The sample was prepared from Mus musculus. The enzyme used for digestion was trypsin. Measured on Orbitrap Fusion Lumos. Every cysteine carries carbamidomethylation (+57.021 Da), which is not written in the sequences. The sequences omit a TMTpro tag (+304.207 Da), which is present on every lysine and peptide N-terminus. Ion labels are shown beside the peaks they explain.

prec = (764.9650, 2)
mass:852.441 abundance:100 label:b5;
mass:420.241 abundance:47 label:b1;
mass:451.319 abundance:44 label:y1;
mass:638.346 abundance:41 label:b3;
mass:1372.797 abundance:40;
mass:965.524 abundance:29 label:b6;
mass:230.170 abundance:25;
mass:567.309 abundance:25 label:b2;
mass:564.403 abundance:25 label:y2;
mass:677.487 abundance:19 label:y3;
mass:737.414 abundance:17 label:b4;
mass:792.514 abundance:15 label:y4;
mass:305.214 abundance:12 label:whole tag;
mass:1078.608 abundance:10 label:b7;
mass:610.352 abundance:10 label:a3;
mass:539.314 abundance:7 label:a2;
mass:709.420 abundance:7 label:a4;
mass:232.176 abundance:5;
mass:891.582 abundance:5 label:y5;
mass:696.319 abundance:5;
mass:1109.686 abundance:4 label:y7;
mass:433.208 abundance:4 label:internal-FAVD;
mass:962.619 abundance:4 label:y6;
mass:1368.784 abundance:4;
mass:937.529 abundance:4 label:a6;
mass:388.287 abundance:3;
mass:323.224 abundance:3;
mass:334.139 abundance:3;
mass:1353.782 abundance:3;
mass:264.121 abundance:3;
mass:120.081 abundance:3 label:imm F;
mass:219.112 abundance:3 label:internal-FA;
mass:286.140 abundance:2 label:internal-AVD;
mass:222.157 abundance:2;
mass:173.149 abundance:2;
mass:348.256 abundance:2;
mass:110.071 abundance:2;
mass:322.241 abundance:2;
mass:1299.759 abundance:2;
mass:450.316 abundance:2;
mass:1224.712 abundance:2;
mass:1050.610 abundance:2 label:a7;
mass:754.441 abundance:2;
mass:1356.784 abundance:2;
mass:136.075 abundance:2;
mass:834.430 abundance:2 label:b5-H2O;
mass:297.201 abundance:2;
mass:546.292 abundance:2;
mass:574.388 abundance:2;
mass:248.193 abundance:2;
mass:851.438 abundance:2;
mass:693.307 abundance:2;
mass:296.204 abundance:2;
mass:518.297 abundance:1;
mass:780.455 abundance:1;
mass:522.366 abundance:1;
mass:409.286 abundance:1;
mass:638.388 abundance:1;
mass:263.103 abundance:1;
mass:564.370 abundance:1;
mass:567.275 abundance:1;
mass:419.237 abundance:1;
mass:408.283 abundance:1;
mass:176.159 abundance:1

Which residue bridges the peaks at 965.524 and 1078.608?
The gap equals 113.084 and corresponds to leucine or isoleucine (L/I), which has a residue mass of 113.084.

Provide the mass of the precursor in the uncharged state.
Subtract 1.00728 from the m/z and multiply the result by 2: 1527.915 Da.

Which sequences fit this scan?
DFAVDIIK (99%)

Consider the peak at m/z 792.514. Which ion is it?
For m/z 792.514, the assignment is y4: the last 4 residues (DIIK), charge 1+.

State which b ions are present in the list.
b1, b2, b3, b4, b5, b6 and b7.